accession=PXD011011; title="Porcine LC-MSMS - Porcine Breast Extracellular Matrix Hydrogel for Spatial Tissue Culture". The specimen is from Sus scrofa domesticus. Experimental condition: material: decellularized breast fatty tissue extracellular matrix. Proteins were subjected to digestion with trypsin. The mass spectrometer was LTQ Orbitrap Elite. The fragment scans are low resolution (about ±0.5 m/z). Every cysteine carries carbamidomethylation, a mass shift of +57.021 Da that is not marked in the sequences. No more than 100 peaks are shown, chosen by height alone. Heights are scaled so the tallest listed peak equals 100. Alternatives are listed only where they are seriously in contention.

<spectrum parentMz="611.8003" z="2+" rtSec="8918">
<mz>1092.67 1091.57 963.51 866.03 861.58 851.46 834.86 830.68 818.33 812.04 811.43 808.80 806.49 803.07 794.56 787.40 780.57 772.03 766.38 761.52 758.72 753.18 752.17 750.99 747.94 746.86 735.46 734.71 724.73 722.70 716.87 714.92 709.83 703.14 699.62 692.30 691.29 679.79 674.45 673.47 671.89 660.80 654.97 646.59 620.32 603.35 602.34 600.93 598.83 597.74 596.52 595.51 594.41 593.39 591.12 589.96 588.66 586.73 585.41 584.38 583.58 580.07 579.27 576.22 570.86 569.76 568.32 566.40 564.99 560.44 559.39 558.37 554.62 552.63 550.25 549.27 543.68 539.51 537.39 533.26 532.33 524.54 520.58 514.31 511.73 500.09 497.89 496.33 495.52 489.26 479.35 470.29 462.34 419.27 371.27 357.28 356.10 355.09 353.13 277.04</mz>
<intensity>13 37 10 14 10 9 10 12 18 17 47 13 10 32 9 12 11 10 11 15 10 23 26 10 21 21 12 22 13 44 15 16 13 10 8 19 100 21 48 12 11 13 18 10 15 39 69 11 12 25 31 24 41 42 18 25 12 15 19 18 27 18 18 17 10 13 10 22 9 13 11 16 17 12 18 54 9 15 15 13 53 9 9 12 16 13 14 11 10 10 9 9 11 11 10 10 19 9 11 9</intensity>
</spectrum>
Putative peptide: DVFGLAASSDQL, probability 0.99
PTMs: none | Precursor error: -1.4 ppm | Explained intensity: 24% | Cleavages seen: 7 of 11 | Termini: one end was not made by the enzyme
Annotated peaks:
mz,ion
462.34,y4
549.27,y5
620.32,y6
691.29,y7
419.27,b4
532.33,b5
674.45,b7
761.52,b8
963.51,b10
1091.57,b11
787.40,y8-17
514.31,b5-18
533.26,b5 isotope
550.25,y5 isotope
692.30,y7 isotope
1092.67,b11 isotope